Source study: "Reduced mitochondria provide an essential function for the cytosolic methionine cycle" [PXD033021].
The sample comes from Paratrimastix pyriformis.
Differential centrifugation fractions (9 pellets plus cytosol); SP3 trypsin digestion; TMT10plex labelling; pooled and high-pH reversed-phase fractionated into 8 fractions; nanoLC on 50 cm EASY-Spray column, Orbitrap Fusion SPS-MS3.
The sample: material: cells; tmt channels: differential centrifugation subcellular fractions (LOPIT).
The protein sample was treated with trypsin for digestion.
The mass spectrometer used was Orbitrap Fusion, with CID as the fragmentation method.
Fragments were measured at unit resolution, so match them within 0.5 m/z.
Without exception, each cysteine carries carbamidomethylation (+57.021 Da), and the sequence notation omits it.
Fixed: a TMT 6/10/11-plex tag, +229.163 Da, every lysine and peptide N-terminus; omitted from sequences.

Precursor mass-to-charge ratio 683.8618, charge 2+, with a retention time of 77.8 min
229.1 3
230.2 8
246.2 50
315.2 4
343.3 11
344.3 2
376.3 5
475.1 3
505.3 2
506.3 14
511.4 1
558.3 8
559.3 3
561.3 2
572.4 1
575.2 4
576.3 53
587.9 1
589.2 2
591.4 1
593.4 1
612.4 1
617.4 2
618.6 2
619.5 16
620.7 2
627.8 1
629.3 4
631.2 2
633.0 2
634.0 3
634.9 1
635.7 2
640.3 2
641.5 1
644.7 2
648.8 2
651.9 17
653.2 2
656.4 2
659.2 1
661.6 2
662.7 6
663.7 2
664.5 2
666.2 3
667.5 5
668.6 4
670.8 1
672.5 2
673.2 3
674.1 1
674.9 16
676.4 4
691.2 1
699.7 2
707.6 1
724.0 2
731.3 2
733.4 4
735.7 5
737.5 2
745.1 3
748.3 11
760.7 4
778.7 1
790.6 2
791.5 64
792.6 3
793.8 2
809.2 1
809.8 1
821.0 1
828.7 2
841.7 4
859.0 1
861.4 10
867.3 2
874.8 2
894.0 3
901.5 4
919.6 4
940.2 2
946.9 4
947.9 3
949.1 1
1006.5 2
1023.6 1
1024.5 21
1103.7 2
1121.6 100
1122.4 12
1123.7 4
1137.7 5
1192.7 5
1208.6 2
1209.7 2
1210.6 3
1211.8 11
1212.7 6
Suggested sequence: LYLGDQSDAR, 99%
PTMs: only the fixed ones | Calculated mass: 1365.7091 Da | Cleavages seen: 8 of 9 | Protein: AAA ATPase midasin (PAPYR_4090, A0ABQ8UKG5) | Protein positions: 172-181 | Measured neutral mass: 1365.709 Da | Stretches of unproven order: S7-D8
Peak identities:
229.1,y2-NH3
246.2,y2
315.2,a1
343.3,b1
506.3,b2
558.3,y5-H2O
576.3,y5
619.5,b3
674.9,precursor-H2O^2
676.4,b4
748.3,y7
791.5,b5
792.6,b5+i
861.4,y8
901.5,b6-H2O
919.6,b6
1024.5,y9
1103.7,b8-H2O
1121.6,b8
1192.7,b9